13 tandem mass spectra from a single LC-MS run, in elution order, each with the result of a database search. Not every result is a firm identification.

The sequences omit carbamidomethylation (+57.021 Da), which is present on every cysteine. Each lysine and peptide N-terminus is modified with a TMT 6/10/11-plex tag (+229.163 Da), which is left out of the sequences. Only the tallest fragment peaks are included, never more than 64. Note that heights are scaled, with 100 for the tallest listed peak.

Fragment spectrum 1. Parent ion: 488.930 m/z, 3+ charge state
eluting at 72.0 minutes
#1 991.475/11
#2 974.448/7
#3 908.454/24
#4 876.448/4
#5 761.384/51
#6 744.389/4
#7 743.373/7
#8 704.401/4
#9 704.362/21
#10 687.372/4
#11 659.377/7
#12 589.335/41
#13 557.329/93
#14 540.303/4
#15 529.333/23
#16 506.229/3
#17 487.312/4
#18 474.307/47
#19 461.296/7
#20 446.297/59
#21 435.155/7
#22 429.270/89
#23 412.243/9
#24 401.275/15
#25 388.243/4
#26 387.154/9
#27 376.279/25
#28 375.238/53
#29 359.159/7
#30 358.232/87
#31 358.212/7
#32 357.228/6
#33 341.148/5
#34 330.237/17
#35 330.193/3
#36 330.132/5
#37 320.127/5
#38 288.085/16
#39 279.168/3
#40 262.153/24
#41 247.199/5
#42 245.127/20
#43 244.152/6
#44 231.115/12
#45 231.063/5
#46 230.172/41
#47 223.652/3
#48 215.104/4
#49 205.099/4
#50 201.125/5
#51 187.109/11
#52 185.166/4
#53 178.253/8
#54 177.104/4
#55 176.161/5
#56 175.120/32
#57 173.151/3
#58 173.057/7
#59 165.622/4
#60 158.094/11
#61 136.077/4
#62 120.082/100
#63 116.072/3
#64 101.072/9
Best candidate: QAQFGDDVISR (confident)
Formula: C60[13C]4H102N17[15N]O21; Bonds covered: 10 of 10; From protein: Ferredoxin (Dhaf_2795, B8FXA0); Neutral mass: 1463.768 Da
Interpreted peaks: y1 175.120, y2 262.153, y3 375.238, y4 474.307, y5 589.335, y6 704.362, y7 761.384, y8 908.454, b1 358.232, b2 429.270, b3 557.329, b4 704.401, b6 876.448, b7 991.475, y1-NH3 158.094, y2-NH3 245.127, y3-H2O 357.228, y3-NH3 358.212, y7-H2O 743.373, b2-NH3 412.243, b3-NH3 540.303, b4-NH3 687.372, b5-NH3 744.389, b7-NH3 974.448, a1 330.237, a2 401.275, a3 529.333, internal GD 173.057, internal FG-CO 177.104, internal DV-CO 187.109, internal IS 201.125, internal FG 205.099, internal DV 215.104, internal DD 231.063, internal GDD 288.085, internal FGD 320.127, internal DDV 330.132, internal GDDV 387.154, internal FGDD 435.155, imm Q 101.072, imm F 120.082, cleaved tag 230.172

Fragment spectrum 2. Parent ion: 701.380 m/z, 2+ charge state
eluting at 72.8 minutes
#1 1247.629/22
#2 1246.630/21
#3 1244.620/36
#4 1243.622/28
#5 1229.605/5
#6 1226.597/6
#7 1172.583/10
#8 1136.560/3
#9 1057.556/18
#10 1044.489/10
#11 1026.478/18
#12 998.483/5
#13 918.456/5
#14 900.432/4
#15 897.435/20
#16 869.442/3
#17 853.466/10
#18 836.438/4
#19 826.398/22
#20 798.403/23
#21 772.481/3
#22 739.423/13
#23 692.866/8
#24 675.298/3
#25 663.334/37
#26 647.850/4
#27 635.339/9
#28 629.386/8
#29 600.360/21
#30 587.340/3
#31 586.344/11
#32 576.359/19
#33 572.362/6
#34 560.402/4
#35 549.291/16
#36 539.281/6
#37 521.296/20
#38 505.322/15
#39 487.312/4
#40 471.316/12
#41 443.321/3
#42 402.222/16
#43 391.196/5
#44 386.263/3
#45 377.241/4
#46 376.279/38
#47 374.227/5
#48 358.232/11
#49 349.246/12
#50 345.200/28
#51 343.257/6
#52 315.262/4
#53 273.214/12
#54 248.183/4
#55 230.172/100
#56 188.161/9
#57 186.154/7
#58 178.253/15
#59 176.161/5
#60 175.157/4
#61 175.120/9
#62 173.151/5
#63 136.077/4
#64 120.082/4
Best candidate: DGFNYAEK (confident)
Formula: C58[13C]8H98N12[15N]2O19; Bonds covered: 7 of 7; From protein: histidine kinase (Dhaf_1253, B8G195); Neutral mass: 1400.745 Da
Interpreted peaks: y1 376.279, y2 505.322, y3 576.359, y4 739.423, y5 853.466, y7 1057.556, b1 345.200, b2 402.222, b3 549.291, b4 663.334, b5 826.398, b6 897.435, b7 1026.478, y2-H2O 487.312, y5-NH3 836.438, a2 374.227, a3 521.296, a4 635.339, a5 798.403, a6 869.442, a7 998.483, p-NH3(2+) 692.866, imm F 120.082, imm Y 136.077, cleaved tag 230.172

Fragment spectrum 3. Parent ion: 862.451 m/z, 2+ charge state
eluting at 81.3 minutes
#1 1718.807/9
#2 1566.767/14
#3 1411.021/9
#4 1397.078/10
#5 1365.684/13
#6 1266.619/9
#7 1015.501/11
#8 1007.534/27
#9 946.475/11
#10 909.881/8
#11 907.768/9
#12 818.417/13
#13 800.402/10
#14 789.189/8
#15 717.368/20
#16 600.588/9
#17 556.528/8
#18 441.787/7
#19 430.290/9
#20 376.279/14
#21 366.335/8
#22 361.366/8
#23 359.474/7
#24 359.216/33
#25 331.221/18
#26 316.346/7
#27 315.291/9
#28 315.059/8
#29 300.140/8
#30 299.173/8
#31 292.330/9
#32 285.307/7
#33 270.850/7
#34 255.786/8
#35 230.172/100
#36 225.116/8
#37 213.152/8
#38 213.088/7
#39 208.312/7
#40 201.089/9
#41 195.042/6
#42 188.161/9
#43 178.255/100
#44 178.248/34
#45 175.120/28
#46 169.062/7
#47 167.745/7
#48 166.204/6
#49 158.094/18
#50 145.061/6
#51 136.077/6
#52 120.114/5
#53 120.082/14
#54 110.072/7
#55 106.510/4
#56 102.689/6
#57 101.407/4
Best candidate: EVGSDTQSFANALR (probable)
Formula: C70[13C]4H119N20[15N]O26; Bonds covered: 6 of 13; From protein: Twitching motility protein (Dhaf_3527, B8FQ84); Neutral mass: 1722.887 Da
Interpreted peaks: y1 175.120, y9 1007.534, y12 1266.619, y13 1365.684, b1 359.216, b5 717.368, b6 818.417, b7 946.475, y1-NH3 158.094, b6-H2O 800.402, b8-H2O 1015.501, a1 331.221, a2 430.290, internal NAL 299.173, imm F 120.082, cleaved tag 230.172

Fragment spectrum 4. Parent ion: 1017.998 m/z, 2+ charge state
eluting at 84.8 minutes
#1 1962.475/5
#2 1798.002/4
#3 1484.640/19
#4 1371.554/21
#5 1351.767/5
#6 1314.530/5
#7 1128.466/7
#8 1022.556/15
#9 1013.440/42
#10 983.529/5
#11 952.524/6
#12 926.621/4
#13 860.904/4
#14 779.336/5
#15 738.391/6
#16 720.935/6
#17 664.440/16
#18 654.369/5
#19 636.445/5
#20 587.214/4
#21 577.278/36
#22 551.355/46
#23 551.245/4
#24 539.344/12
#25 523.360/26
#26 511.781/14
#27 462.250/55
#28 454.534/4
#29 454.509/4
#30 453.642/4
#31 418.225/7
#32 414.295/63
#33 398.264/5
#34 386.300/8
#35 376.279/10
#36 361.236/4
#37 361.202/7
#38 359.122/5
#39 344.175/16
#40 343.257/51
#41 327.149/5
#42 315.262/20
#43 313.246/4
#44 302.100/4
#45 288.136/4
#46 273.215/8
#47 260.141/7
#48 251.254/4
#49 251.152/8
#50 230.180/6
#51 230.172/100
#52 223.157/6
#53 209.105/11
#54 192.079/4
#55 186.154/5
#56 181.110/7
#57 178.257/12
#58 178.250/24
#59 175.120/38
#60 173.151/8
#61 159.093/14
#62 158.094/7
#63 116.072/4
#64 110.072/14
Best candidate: LAHLGGEDFSSDDTWR (confident)
Formula: C86[13C]4H132N23[15N]O30; Bonds covered: 12 of 15; From protein: Swt1-like HEPN domain-containing protein (Dhaf_0639, B8FV58); Neutral mass: 2033.981 Da
Interpreted peaks: y1 175.120, y2 361.202, y3 462.250, y4 577.278, y6 779.336, y8 1013.440, y9 1128.466, y11 1314.530, y12 1371.554, y13 1484.640, b1 343.257, b2 414.295, b3 551.355, b4 664.440, b8 1022.556, b8(2+) 511.781, y1-NH3 158.094, y2-NH3 344.175, a1 315.262, a2 386.300, a3 523.360, a4 636.445, internal AH-CO 181.110, internal AH 209.105, internal HL-CO 223.157, internal HL 251.152, internal TW-CO 260.141, internal TW 288.136, internal GED 302.100, internal GGED 359.122, imm H 110.072, imm W 159.093, cleaved tag 230.172

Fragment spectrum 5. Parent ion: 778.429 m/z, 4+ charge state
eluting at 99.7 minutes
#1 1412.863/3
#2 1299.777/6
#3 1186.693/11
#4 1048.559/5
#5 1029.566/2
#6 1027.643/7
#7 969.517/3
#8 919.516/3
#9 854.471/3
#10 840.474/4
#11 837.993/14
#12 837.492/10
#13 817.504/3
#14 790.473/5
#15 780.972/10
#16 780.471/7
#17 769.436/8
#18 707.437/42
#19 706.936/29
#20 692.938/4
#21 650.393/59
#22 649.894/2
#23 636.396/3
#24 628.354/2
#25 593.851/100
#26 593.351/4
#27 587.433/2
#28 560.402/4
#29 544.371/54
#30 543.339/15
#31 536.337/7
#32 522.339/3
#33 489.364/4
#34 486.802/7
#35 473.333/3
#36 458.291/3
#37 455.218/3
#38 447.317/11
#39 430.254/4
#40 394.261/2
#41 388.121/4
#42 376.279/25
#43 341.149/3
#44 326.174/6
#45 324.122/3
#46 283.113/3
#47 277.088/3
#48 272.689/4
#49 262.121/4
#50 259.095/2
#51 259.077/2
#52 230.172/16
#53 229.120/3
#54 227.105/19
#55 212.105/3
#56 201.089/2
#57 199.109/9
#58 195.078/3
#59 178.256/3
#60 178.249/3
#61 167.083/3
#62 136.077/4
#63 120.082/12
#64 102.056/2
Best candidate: KAEGAGVDLIFNPEVEEM(+15.99)YPAK (confident)
Formula: C132[13C]12H227N28[15N]3O42S; Bonds covered: 15 of 21; From protein: Pantothenate synthetase (panC, B8FZE0); Neutral mass: 3109.687 Da
Interpreted peaks: y1 376.279, y2 447.317, y3 544.371, y3(2+) 272.689, y4 707.437, y5 854.471, b1 587.433, b3(2+) 394.261, b5(2+) 458.291, b6(2+) 486.802, b7(2+) 536.337, b8 1186.693, b8(2+) 593.851, b9 1299.777, b9(2+) 650.393, b10 1412.863, b10(2+) 706.936, b11(2+) 780.471, b12(2+) 837.492, y5-CH4SO 790.473, y6-CH4SO 919.516, y7-CH4SO 1048.559, internal PE-CO 199.109, internal AE 201.089, internal NP 212.105, internal PE 227.105, internal DL 229.120, internal EM(+15.99)-H2O 259.077, internal EE 259.095, internal FN 262.121, internal EM(+15.99) 277.088, internal PEV 326.174, internal NPE 341.149, internal PEVE 455.218, imm E 102.056, imm F 120.082, imm Y 136.077, cleaved tag 230.172, b11(2+) 13C 780.972, b12(2+) 13C 837.993

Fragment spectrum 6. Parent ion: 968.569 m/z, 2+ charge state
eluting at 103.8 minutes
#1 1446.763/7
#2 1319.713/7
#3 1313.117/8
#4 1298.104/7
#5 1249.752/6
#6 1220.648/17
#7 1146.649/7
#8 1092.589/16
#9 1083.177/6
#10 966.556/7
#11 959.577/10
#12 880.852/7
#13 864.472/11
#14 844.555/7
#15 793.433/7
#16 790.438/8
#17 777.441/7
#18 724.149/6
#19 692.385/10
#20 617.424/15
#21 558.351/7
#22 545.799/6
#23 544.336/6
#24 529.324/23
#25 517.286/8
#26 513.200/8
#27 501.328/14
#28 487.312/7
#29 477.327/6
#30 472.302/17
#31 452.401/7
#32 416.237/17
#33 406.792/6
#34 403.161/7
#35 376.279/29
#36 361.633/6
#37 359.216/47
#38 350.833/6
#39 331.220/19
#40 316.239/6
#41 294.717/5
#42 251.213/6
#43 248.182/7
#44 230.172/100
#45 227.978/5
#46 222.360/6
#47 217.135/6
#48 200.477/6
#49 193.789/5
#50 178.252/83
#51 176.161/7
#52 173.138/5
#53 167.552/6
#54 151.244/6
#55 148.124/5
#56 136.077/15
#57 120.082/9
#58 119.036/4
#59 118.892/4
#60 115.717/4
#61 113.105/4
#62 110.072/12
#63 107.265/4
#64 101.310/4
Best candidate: EGLYTALDAGVLQK (confident)
Formula: C82[13C]8H148N18[15N]2O26; Bonds covered: 11 of 13; From protein: Polynucleotide adenylyltransferase region (Dhaf_3428, B8FPL4); Neutral mass: 1935.123 Da
Interpreted peaks: y1 376.279, y3 617.424, y6 844.555, y7 959.577, b1 359.216, b2 416.237, b3 529.324, b4 692.385, b5 793.433, b6 864.472, b8 1092.589, b10 1220.648, b11 1319.713, y2-NH3 487.312, a1 331.220, a3 501.328, imm Y 136.077, cleaved tag 230.172

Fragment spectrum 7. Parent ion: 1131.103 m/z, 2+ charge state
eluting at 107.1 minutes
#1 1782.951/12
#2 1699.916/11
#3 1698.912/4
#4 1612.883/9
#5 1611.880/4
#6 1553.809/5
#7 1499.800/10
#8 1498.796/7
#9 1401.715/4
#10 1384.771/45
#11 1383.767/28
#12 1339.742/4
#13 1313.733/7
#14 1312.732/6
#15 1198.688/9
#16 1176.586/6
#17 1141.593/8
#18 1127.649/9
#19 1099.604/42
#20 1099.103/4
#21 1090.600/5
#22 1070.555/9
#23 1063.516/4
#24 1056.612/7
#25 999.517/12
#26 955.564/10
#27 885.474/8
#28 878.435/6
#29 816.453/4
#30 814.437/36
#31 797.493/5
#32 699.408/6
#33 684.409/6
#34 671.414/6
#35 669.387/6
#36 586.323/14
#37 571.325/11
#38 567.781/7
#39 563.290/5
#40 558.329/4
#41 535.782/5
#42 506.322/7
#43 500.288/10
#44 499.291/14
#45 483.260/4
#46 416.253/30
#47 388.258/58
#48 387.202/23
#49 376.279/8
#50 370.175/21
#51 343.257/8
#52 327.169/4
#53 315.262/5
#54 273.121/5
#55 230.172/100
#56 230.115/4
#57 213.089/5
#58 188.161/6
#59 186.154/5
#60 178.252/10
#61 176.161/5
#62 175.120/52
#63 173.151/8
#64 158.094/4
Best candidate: WM(+15.99)SLDANAATGTIIALPDR (confident)
Formula: C96[13C]4H162N25[15N]O31S; Bonds covered: 16 of 18; From protein: Small ribosomal subunit protein uS4 (rpsD, B8G1Z3); Neutral mass: 2260.191 Da
Interpreted peaks: y1 175.120, y3 387.202, y4 500.288, y5 571.325, y6 684.409, y7 797.493, y9 955.564, y10 1056.612, y11 1127.649, y12 1198.688, y13 1312.732, y14 1383.767, y15 1498.796, y16 1611.880, y17 1698.912, b1 416.253, b2 563.290, b5 878.435, b7 1063.516, y1-NH3 158.094, y2-NH3 273.121, y3-NH3 370.175, y4-NH3 483.260, b2-CH4SO 499.291, b3-CH4SO 586.323, b4-CH4SO 699.408, b5-CH4SO 814.437, b6-CH4SO 885.474, b7-CH4SO 999.517, b8-CH4SO 1070.555, b9-CH4SO 1141.593, a1 388.258, p-CH4SO(2+) 1099.103, internal PD 213.089, internal ATG 230.115, cleaved tag 230.172, y13 13C 1313.733, y14 13C 1384.771, y15 13C 1499.800

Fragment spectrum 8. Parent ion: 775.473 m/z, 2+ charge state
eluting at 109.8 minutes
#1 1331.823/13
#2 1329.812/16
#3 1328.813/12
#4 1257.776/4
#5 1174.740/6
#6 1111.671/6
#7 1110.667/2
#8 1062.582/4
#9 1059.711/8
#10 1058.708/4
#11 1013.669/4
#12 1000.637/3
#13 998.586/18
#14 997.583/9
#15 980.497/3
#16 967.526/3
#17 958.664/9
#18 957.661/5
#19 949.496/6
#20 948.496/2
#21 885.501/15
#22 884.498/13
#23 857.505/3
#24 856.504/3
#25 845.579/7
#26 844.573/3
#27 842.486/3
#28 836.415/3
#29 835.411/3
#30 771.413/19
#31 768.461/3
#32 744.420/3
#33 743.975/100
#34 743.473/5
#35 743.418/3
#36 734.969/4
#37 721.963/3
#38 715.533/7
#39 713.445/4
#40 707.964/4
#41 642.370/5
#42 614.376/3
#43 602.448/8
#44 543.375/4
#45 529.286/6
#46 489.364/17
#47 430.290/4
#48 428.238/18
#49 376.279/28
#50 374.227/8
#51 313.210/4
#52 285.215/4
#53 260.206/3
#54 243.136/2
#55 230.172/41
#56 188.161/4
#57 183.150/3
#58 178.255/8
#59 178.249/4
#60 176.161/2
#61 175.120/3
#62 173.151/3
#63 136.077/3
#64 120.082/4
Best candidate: M(+15.99)DTLELLLK (probable)
Formula: C64[13C]8H126N12[15N]2O20S; Bonds covered: 7 of 8; From protein: XkdN-like protein (Dhaf_4806, B8FZ49); Neutral mass: 1548.931 Da
Interpreted peaks: y1 376.279, y2 489.364, y3 602.448, y4 715.533, y5 844.573, y6 957.661, y7 1058.708, b5 835.411, b6 948.496, b2-CH4SO 428.238, b3-CH4SO 529.286, b4-CH4SO 642.370, b5-CH4SO 771.413, b6-CH4SO 884.498, b7-CH4SO 997.583, b8-CH4SO 1110.667, p-CH4SO(2+) 743.473, cleaved tag 230.172, b6-CH4SO 13C 885.501

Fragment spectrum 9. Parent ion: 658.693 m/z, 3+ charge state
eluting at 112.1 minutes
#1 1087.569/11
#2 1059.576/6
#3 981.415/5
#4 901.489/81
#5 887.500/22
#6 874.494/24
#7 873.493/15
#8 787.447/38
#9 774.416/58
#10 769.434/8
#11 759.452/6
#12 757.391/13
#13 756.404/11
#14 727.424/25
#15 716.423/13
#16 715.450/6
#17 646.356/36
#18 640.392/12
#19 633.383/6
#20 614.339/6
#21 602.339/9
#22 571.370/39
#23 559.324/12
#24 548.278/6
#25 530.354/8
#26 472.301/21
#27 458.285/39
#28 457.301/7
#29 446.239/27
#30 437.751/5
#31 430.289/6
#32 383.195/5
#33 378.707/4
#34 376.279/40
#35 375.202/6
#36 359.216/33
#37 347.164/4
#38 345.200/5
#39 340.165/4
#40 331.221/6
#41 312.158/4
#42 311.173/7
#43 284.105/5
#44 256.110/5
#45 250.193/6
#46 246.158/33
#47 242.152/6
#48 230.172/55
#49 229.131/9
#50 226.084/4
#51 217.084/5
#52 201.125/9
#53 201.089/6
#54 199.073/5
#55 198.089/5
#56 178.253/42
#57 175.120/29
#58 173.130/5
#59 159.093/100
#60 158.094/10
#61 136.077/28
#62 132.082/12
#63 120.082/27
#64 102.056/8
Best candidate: EVISENWLQSIAEAR (confident)
Formula: C84[13C]4H141N22[15N]O28; Bonds covered: 13 of 14; From protein: Trigger factor domain protein (Dhaf_0724, B8FW02); Neutral mass: 1973.057 Da
Interpreted peaks: y1 175.120, y2 246.158, y3 375.202, y4 446.239, y5 559.324, y6 646.356, y7 774.416, y8 887.500, b1 359.216, b2 458.285, b3 571.370, b5 787.447, b6 901.489, b7 1087.569, y1-NH3 158.094, y2-NH3 229.131, y7-H2O 756.404, y7-NH3 757.391, y7-H2O(2+) 378.707, b4-H2O 640.392, b5-H2O 769.434, a1 331.221, a2 430.289, a5 759.452, a6 873.493, a7 1059.576, internal IS-CO 173.130, internal SE-H2O 199.073, internal AE 201.089, internal IS 201.125, internal SE 217.084, internal LQ 242.152, imm E 102.056, imm W 159.093, cleaved tag 230.172

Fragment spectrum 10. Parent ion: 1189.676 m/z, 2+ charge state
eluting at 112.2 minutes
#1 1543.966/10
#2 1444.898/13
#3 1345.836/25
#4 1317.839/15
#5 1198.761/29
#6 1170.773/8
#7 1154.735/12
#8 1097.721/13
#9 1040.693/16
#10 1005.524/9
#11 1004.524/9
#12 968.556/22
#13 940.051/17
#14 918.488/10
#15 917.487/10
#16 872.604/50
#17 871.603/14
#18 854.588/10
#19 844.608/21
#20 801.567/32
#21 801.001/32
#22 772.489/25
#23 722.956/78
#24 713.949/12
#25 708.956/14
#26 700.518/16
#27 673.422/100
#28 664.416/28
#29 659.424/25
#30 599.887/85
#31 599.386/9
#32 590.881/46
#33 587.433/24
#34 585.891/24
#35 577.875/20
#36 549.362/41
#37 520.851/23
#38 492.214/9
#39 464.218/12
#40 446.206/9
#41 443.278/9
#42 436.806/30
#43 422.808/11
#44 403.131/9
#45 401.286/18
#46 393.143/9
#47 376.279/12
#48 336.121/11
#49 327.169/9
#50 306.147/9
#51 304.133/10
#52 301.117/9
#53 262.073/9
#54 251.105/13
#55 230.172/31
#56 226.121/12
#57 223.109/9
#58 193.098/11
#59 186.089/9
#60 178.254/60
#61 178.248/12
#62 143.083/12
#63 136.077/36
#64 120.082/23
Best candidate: DVTGTVDSIPLIAGSIM(+15.99)SK (possible)
Neutral mass: 2377.337 Da
Interpreted peaks: y1 376.279, b7 917.487, b8 1004.524, cleaved tag 230.172, b7 13C 918.488, b8 13C 1005.524

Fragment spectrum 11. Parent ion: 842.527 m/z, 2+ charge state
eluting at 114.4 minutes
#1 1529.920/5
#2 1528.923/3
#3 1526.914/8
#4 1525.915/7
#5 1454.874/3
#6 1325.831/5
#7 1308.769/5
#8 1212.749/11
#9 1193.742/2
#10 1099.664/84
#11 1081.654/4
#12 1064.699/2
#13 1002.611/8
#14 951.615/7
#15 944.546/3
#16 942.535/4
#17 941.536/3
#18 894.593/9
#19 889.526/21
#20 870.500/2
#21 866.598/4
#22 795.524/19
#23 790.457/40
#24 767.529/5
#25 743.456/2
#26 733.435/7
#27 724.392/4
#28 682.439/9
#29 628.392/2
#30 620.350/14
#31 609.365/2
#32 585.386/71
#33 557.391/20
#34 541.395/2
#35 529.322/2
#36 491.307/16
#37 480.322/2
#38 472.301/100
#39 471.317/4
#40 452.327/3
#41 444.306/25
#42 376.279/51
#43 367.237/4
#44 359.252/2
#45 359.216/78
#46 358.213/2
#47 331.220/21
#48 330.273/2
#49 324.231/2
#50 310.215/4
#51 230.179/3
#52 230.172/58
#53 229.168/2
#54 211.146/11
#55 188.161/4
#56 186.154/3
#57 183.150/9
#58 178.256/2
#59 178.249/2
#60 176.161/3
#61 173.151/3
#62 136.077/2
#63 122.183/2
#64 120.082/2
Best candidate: ELLPLVGLEDK (confident)
Formula: C72[13C]8H136N14[15N]2O22; Bonds covered: 10 of 10; From protein: Methionine import ATP-binding protein MetN (metN, Q24QI5); Neutral mass: 1683.039 Da
Interpreted peaks: y1 376.279, y2 491.307, y3 620.350, y4 733.435, y5 790.457, y6 889.526, y7 1002.611, y8 1099.664, y9 1212.749, y10 1325.831, b1 359.216, b2 472.301, b3 585.386, b4 682.439, b5 795.524, b6 894.593, b7 951.615, b8 1064.699, b9 1193.742, b10 1308.769, y1-NH3 359.252, y8-H2O 1081.654, a1 331.220, a2 444.306, a3 557.391, a5 767.529, a6 866.598, internal LP-CO 183.150, internal LP 211.146, internal PLV 310.215, internal LLP 324.231, internal PLVG 367.237, internal PLVGL 480.322, internal PLVGLE 609.365, cleaved tag 230.172

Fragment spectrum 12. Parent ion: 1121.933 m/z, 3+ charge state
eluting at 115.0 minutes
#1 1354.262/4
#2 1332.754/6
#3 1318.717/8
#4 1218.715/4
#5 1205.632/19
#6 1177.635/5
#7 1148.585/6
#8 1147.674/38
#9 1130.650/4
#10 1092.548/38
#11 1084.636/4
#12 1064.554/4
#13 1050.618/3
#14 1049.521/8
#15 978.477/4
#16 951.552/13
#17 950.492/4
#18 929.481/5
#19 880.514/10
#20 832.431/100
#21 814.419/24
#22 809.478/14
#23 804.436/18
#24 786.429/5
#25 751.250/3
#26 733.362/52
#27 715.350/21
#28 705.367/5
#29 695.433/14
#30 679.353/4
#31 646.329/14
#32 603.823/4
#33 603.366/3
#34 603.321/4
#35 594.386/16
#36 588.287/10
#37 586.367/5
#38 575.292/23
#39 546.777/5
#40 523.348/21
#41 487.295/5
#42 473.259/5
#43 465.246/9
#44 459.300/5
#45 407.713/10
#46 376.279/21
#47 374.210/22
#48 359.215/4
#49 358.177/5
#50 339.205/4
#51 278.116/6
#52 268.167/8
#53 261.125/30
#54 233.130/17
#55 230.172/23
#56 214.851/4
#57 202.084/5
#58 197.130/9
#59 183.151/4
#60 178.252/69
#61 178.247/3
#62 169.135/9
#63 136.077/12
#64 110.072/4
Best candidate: ETDASVPYLIVSNYSYGGAPVAANTAFK (confident)
Formula: C148[13C]8H237N33[15N]2O47; Bonds covered: 20 of 27; From protein: S-layer domain protein (Dhaf_0491, B8FU09); Neutral mass: 3362.777 Da
Interpreted peaks: y1 376.279, y2 523.348, y3 594.386, y4 695.433, y5 809.478, y6 880.514, y7 951.552, y8 1050.618, y9 1147.674, y10 1218.715, y12 1332.754, b1 359.215, b3 575.292, b4 646.329, b5 733.362, b6 832.431, b7 929.481, b8 1092.548, b9 1205.632, b10 1318.717, y9-NH3 1130.650, b5-H2O 715.350, b6-H2O 814.419, a5 705.367, a6 804.436, a8 1064.554, a9 1177.635, internal VP-CO 169.135, internal VP 197.130, internal SN 202.084, internal PY-CO 233.130, internal PY 261.125, internal APV 268.167, internal NY 278.116, internal APVA 339.205, internal AANT 358.177, internal PYL 374.210, internal PYLI 487.295, internal PYLIV 586.367, imm Y 136.077, cleaved tag 230.172

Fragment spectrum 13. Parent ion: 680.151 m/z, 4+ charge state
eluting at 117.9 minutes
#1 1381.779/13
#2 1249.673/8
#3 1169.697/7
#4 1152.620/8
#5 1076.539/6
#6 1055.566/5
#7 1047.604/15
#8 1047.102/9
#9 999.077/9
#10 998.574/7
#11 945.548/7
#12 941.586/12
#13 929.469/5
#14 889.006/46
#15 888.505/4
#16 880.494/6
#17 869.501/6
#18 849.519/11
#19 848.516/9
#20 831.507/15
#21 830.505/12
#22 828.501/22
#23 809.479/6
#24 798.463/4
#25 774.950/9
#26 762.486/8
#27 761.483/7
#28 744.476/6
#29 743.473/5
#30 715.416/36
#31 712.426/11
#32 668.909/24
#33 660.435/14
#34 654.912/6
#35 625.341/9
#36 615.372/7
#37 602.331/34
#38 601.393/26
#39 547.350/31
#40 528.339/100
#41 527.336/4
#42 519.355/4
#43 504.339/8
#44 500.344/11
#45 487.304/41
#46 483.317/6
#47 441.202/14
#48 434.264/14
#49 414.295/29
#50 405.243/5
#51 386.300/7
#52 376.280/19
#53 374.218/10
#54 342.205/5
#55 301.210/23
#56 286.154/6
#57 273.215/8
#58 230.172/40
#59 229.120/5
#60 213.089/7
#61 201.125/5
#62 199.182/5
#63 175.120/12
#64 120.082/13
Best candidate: AINPPGEAKPDLDILLDLAQR (confident)
Formula: C116[13C]8H207N29[15N]2O36; Bonds covered: 14 of 20; From protein: Nitrate reductase (napA, B8G227); Neutral mass: 2716.575 Da
Interpreted peaks: y1 175.120, y3 374.218, y4 487.304, y5 602.331, y6 715.416, y7 828.501, y8 941.586, y10 1169.697, y12 1381.779, y16(2+) 998.574, y17(2+) 1047.102, b1 301.210, b2 414.295, b3 528.339, b9(2+) 668.909, b11(2+) 774.950, b13(2+) 889.006, b14(2+) 945.548, y2-NH3 286.154, b13-NH3(2+) 880.494, a1 273.215, a2 386.300, a3 500.344, internal DL-CO 201.125, internal PD 213.089, internal DL 229.120, internal LDI 342.205, internal PDLD 441.202, internal GEAK 615.372, internal PGEAK 712.426, internal PPGEAK 809.479, cleaved tag 230.172, y16(2+) 13C 999.077, y17(2+) 13C 1047.604

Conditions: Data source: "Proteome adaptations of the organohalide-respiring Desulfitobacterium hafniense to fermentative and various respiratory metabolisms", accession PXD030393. Source organism: Desulfitobacterium hafniense DCB-2. Recorded for this sample: strain: DCB-2; material: cells; extract: OFF-Gel peptide fraction; fraction: 01. Proteins were proteolysed with trypsin. Tandem mass spectra were obtained on Orbitrap Fusion Lumos by means of HCD fragmentation.